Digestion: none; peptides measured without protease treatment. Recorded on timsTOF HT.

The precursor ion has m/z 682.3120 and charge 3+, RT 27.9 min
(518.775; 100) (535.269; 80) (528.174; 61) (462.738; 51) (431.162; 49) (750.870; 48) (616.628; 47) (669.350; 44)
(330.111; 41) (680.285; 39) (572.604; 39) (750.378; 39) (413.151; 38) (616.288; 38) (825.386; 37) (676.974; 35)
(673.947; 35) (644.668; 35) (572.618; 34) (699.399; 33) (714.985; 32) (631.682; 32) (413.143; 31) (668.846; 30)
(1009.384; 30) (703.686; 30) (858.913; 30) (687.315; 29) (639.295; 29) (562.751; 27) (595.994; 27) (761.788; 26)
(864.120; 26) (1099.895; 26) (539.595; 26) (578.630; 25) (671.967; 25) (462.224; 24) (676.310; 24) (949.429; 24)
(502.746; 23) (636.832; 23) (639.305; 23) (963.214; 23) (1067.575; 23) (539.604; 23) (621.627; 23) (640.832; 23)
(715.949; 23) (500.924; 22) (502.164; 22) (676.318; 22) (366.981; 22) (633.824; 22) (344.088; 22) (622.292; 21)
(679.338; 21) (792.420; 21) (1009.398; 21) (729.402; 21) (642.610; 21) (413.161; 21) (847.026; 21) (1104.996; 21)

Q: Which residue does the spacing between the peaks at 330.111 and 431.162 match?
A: The residue matching the gap of 101.051 is threonine (T), residue mass 101.048.

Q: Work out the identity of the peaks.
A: 535.27 is y5; 792.42 is y7; 462.22 is y8++; 518.78 is y9++; 668.85 is y12++; 750.38 is y13++; 330.11 is b3; 431.16 is b4; 1009.40 is b9; 949.43 is b17++; 413.15 is b4-H2O; 528.17 is b5-H2O; 676.31 is prec-H2O+++; 669.35 is y12++ iso1

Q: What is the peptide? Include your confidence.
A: [Gln->pyro-Glu]-QSMTDYGKDLMEKAKTSE
Confidence: 0.99
Alternative assignments: none

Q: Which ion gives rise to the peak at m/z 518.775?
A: Ion y9++ is the peak at m/z 518.775: the last 9 residues (LMEKAKTSE), charge 2+.

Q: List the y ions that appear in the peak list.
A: y5, y7, y8, y9, y12 and y13.

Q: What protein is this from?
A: Apolipoprotein A-II (Apoa2, P09813), residues 39 to 56.